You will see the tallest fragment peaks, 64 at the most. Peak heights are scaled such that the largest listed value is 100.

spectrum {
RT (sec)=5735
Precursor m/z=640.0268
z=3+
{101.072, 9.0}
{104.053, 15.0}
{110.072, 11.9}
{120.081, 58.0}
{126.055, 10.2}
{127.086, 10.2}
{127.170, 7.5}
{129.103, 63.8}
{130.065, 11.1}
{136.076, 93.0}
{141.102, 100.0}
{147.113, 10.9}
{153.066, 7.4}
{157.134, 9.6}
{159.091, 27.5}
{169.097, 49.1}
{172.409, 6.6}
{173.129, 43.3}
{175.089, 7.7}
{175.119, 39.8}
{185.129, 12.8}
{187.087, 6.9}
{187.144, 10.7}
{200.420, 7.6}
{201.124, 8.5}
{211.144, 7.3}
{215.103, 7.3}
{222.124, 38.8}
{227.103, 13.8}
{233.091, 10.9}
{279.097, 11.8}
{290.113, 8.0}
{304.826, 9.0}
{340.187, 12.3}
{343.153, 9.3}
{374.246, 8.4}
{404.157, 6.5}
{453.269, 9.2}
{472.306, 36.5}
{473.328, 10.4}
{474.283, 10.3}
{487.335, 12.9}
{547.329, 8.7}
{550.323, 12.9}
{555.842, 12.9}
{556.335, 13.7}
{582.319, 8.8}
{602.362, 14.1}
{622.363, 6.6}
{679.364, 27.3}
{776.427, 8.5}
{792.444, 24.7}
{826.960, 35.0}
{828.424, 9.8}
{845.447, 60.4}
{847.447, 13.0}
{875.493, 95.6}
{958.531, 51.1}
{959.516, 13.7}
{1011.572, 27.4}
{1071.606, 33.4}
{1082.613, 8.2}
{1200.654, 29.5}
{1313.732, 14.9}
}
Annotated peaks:
141.102  a2+
875.493  y15++
845.447  y7+
958.531  y8+
169.097  b2+
175.119  y1+
826.960  y14++
1071.606  y9+
1200.654  y10+
679.364  int PPELLE
1313.732  y11+
602.362  y5+
227.103  int PE
847.447  b8+
487.335  y4+
550.323  int PPELL
185.129  int IA
340.187  int PEL
828.424  y7-NH3+
157.134  int IA-CO
453.269  int PELL
374.246  y3+
Proposed sequence: APPPELLEIINEDIAKR
Estimated confidence: 99%
Protein match: Protein disulfide-isomerase A6 (PDIA6, Q15084)
Position in protein: 273-289
Residues whose order the peaks leave open: A1-P2, P4-L6, N11-E12, A15-K16

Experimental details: The sample was obtained from Homo sapiens. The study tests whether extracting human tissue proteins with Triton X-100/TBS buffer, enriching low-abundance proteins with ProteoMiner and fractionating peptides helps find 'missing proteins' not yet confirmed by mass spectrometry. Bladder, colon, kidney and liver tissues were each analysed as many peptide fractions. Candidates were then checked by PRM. Conditions of this sample: material: liver tissue; method: LC-MS/MS, Q Exactive HF. Ion dissociation was performed by HCD.